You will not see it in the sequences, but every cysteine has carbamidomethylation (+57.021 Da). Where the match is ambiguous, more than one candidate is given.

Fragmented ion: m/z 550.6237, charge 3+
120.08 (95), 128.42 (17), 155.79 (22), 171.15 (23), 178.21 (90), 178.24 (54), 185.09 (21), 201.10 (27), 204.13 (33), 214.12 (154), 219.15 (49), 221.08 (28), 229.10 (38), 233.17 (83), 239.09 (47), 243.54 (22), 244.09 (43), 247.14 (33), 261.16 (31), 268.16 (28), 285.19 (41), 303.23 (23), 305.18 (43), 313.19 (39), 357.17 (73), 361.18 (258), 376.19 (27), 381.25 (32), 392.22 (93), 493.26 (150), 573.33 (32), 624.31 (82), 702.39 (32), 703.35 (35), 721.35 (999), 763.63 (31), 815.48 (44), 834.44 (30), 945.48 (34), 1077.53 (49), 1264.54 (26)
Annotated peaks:
- immonium F, 120.08
- PM-CO internal, 201.10
- y2, 204.13
- b3, 214.12
- VF-CO internal, 219.15
- PM internal, 229.10
- FL-CO internal, 233.17
- DQ internal, 244.09
- VF internal, 247.14
- FL internal, 261.16
- a4, 285.19
- y3, 305.18
- b4, 313.19
- y7^2, 361.18
- FLD internal, 376.19
- y4, 392.22
- y5, 493.26
- b6, 573.33
- y6, 624.31
- y7-H2O, 703.35
- y7, 721.35
- y8, 834.44
- y9-NH3, 945.48
- y10, 1077.53
Top hit: GGVVFLDQLPMTSTGK
ID confidence: 99%
Modified residues: none; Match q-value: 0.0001; Protein: Luciferin 4-monooxygenase-like (LOC113493425, A0A7E5VFZ4); Protein's organism: Trichoplusia ni; Residues whose order the peaks leave open: G1-V3, F5-L6, D7-Q8, G15-K16

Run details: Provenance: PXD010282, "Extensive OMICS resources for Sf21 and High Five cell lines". The study's record names Spodoptera frugiperda and Trichoplusia ni. Digest: trypsin. These are deconvoluted peaks, so an ion of higher charge, the precursor included, can appear at its 1+ m/z.